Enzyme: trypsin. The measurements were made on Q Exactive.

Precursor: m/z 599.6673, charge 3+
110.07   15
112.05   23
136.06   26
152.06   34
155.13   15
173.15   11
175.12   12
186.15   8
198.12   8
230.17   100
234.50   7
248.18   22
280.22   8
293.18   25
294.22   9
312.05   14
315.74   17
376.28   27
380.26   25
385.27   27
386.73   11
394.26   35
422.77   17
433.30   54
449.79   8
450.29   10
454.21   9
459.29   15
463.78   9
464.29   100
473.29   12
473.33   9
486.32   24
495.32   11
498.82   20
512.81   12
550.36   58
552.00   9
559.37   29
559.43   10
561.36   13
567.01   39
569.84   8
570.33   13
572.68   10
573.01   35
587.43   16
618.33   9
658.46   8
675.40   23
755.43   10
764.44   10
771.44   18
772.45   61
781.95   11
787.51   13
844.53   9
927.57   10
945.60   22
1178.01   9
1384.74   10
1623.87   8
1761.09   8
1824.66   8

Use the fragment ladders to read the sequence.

The precursor at m/z 599.6673, charge 3+, has a neutral mass of 1795.980 Da.

y ions, from the C-terminus, starting at water plus a proton (19.018):
y1 376.28: +357.26 = K(+229.16)
y2 433.30: +57.02 = G
y3 561.36: +128.06 = Q
y4 675.40: +114.04 = N
y5 772.45: +97.05 = P
What remains between the final y ion and the whole peptide (MH+)? 1024.54 = a gap, not read here

b series, reading in from the N-terminus, initial value a proton (1.007):
b1 587.43: +586.42 = K(+229.16) with the terminal +229.16
b2 658.46: +71.03 = A
b3 787.51: +129.05 = E
b4 844.53: +57.02 = G

The complement of y 772.45 lies 181.01 from b 844.53: T(+79.97)

Answer: the peptide is [+229.1629]-K[+229.1629]AEGT[+79.9663]PNQGK[+229.1629], with calculated mass 1795.980 Da.

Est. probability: 99%
Fragment assignments: {"230.17": "tag ion", "294.22": "b1^2", "376.28": "y1", "386.73": "y5^2", "394.26": "b3^2", "422.77": "b4^2", "433.30": "y2", "464.29": "b5-98^2", "512.81": "b6-98^2", "559.43": "a1", "561.36": "y3", "567.01": "precursor-98^3", "569.84": "b7-98^2", "587.43": "b1", "658.46": "b2", "675.40": "y4", "755.43": "y5-17", "772.45": "y5", "787.51": "b3", "844.53": "b4", "927.57": "b5-98"}